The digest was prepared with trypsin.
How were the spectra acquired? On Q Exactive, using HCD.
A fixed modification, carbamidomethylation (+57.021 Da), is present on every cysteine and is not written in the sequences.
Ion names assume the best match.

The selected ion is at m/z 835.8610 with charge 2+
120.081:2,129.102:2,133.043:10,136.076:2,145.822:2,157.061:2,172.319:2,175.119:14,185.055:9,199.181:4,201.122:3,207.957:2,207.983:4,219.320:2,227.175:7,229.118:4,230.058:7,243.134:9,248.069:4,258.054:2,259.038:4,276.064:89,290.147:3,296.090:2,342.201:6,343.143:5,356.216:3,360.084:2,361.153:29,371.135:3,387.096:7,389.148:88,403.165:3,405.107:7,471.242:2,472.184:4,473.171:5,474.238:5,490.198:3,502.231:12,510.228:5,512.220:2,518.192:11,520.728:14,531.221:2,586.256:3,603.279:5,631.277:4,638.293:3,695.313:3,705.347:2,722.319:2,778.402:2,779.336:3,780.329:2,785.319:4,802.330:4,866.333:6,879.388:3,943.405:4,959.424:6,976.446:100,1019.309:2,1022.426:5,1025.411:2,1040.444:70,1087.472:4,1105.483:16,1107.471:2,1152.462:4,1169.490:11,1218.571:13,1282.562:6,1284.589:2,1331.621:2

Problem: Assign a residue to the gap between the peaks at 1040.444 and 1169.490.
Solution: Taking the difference yields 129.046, in agreement with glutamate (E), residue mass 129.043.

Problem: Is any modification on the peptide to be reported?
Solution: Yes. What should be reported: oxidation on M9.

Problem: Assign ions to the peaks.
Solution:
175.119  y1+
290.147  y2+
510.228  y4+
638.293  y5+
785.319  y6+
943.405  y8+
1040.444  y9+
520.728  y9++
1169.490  y10+
1282.562  y11+
276.064  b2+
389.148  b3+
502.231  b4+
631.277  b5+
879.388  y8-CH4SO+
976.446  y9-CH4SO+
1022.426  y9-H2O+
512.220  y9-NH3++
1105.483  y10-CH4SO+
1152.462  y10-NH3+
1218.571  y11-CH4SO+
258.054  b2-H2O+
371.135  b3-H2O+
133.043  a1+
248.069  a2+
361.153  a3+
474.238  a4+
603.279  a5+
199.181  IL-CO internal
201.122  DI-CO internal
227.175  IL internal
229.118  DI internal
243.134  LE internal
342.201  DIL internal
356.216  ILE internal
403.165  PGTM[Oxidation] internal
471.242  DILE internal
531.221  PGTM[Oxidation]Q internal
136.076  immonium Y

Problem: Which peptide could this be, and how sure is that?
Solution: CDILEPGTM[Oxidation]QGYDR
Posterior probability: 99%

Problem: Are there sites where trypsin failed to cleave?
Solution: No site was missed.